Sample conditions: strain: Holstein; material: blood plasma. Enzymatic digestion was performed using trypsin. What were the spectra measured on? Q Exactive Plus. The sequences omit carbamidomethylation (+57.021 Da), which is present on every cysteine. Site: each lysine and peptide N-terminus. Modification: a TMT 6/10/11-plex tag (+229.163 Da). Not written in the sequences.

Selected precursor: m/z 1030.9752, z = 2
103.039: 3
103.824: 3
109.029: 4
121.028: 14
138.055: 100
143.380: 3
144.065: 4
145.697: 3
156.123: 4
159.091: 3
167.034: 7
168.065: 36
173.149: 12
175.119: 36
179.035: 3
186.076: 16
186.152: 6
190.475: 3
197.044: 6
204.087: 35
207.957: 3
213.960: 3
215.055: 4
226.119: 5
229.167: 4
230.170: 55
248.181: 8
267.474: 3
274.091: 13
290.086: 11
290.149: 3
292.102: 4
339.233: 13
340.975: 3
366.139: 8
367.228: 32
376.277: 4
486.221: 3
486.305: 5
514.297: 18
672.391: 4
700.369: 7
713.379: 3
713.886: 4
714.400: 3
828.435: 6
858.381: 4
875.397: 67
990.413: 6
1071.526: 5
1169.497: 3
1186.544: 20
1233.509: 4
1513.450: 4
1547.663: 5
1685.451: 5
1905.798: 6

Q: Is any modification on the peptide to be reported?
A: No modification to report.

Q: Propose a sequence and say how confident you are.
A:
* HFWQQDDPQSSWDR (almost certain, 99%)

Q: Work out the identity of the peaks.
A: y1 at 175.119 | y2 at 290.149 | y7 at 875.397 | y8 at 990.413 | y10 at 1233.509 | y12 at 1547.663 | b1 at 367.228 | b2 at 514.297 | b3 at 700.369 | b4 at 828.435 | b6 at 1071.526 | b7 at 1186.544 | y7-NH3 at 858.381 | a1 at 339.233 | a2 at 486.305 | immonium W at 159.091 | intact tag at 230.170